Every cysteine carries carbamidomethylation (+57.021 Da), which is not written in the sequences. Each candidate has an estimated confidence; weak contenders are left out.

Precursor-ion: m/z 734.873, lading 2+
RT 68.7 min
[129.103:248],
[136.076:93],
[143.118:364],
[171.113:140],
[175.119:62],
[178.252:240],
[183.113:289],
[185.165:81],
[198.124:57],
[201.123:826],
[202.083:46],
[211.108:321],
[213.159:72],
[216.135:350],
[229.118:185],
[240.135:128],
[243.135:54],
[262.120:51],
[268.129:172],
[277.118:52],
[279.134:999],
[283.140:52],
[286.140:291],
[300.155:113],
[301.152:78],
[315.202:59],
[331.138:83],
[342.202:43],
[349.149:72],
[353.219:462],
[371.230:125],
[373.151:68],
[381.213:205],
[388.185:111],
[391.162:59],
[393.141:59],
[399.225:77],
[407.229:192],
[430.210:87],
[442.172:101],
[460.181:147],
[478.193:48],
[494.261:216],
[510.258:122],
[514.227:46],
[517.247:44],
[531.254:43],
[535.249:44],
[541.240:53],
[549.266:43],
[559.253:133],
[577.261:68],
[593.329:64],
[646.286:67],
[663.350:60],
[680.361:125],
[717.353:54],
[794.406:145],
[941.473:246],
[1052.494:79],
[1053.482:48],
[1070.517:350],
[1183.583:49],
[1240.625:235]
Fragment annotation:
y2 279.134
a2 201.123
internal GI-CO 143.118
y9 1070.517
internal SK 216.135
b2-H2O 211.108
b3 286.140
y8 941.473
y11 1240.625
y4 494.261
b4-H2O 381.213
y3 407.229
b2 229.118
b3-H2O 268.129
y7 794.406
internal GI 171.113
a4 371.230
y6 680.361
b5-H2O 510.258
internal GIE 300.155
internal NSVS 388.185
immonium Y 136.076
internal FNS-H2O 331.138
internal NSV 301.152
b4 399.225
internal FNS 349.149
internal EFN-H2O 373.151
y5 593.329
internal EFN 391.162
internal VSK 315.202
internal SK-H2O 198.124
internal IE 243.135
internal EF 277.118
internal NSV-H2O 283.140
internal FN 262.120
y9-NH3 1053.482
internal EFNS 478.193
internal NS 202.083
Peptide call: EVGIEFNSVSKPY - 99%
Modifications: none
Calculated mass: 1467.7246 Da
Intensity explained: 71%
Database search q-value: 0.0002
Cleavage: one end was not made by the enzyme
Residues whose order the peaks leave open: E1-V2, P12-Y13

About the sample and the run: Organism(s): Moorella thermoacetica ATCC 39073. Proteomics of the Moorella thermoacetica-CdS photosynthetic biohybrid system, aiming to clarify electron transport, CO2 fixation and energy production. Sample details: strain: ATCC 39073. Digestion of the proteins employed trypsin. The fragmentation method was HCD, and the measurements were made on Orbitrap Fusion Lumos.